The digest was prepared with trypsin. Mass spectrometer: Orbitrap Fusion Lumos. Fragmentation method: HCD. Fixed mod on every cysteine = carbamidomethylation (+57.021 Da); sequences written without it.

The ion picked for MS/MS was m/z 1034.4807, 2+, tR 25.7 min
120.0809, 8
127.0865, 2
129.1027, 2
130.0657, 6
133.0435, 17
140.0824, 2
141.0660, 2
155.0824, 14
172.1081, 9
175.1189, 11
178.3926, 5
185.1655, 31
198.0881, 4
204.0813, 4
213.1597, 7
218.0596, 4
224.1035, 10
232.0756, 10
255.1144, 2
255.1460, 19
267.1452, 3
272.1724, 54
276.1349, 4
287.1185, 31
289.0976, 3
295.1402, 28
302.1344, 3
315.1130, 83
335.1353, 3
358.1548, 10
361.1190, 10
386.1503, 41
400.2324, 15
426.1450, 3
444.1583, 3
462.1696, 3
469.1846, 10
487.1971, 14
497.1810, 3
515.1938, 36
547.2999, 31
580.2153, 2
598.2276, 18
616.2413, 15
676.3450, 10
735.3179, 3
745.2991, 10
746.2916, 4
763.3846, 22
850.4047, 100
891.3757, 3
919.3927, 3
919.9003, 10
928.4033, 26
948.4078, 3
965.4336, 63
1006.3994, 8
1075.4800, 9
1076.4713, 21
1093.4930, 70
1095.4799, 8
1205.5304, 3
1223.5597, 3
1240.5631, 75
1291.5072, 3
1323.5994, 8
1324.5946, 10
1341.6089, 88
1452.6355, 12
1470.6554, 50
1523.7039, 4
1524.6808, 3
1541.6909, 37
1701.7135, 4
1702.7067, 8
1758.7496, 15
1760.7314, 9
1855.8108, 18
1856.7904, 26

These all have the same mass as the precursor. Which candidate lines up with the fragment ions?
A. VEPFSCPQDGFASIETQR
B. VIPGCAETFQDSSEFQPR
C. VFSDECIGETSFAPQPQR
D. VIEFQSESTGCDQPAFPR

The answer is VIPGCAETFQDSSEFQPR, option B. Number of matched b and y ions: 1 for A, 18 for B, 2 for C and 5 for D.

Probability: 0.99
Ion assignments: 120.0809 -> imm. F, 127.0865 -> int PG-CO, 133.0435 -> imm. C(cam), 155.0824 -> int PG, 175.1189 -> y1, 185.1655 -> a2, 204.0813 -> int CA-CO, 213.1597 -> b2, 218.0596 -> int GC, 232.0756 -> int CA, 255.1460 -> y2-NH3, 272.1724 -> y2, 276.1349 -> int FQ, 289.0976 -> int GCA, 302.1344 -> int AET, 315.1130 -> int PGC, 361.1190 -> int CAE, 386.1503 -> int PGCA, 400.2324 -> y3, 462.1696 -> int CAET, 515.1938 -> int PGCAE, 547.2999 -> y4, 616.2413 -> int PGCAET, 676.3450 -> y5, 763.3846 -> y6, 850.4047 -> y7, 919.3927 -> y16-H2O^2+, 919.9003 -> y16-NH3^2+, 928.4033 -> y16^2+, 948.4078 -> y8-NH3, 965.4336 -> y8, 1075.4800 -> y9-H2O, 1076.4713 -> y9-NH3, 1093.4930 -> y9, 1240.5631 -> y10, 1323.5994 -> y11-H2O, 1324.5946 -> y11-NH3, 1341.6089 -> y11, 1452.6355 -> y12-H2O, 1470.6554 -> y12, 1524.6808 -> y13-NH3, 1541.6909 -> y13, 1701.7135 -> y14, 1758.7496 -> y15, 1855.8108 -> y16